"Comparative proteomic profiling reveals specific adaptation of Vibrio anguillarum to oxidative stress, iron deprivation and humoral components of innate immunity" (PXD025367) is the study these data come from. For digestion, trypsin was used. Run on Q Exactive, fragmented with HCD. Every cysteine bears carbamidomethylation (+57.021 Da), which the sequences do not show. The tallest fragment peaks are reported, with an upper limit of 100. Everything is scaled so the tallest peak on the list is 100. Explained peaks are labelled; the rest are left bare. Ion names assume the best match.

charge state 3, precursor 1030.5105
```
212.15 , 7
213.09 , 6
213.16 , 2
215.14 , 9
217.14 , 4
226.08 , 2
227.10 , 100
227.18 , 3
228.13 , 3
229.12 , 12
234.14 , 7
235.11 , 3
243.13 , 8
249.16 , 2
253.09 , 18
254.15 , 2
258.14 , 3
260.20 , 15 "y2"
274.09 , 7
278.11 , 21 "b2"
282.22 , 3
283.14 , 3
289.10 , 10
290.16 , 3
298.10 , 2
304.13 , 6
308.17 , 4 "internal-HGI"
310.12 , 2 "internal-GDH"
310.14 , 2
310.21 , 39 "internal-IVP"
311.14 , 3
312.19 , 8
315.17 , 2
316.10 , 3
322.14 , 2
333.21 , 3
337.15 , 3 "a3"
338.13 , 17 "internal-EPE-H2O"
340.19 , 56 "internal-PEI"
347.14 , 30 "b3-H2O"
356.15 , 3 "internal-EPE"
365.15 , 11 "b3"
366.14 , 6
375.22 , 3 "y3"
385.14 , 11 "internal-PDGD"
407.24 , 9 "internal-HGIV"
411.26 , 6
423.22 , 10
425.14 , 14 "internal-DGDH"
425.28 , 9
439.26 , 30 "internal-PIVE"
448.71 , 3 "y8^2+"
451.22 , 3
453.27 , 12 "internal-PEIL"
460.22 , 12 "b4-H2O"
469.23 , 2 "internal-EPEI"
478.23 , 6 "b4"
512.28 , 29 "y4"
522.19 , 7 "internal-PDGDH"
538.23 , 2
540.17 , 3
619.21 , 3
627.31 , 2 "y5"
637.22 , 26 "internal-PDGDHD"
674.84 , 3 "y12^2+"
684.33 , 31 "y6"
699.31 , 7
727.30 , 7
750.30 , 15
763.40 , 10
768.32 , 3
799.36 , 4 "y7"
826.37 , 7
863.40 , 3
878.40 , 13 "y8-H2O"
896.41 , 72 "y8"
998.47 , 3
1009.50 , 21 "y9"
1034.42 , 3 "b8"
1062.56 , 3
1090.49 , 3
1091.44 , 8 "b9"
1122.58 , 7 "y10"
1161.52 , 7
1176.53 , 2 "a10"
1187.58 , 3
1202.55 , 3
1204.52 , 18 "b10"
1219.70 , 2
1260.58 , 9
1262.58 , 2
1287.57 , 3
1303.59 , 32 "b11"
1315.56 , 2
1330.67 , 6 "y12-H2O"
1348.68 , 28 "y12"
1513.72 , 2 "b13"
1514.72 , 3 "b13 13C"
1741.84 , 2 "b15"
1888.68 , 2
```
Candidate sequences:
  (+43.01)-YASICQMHGIVPIVEPEILPDGDHDLK: 80%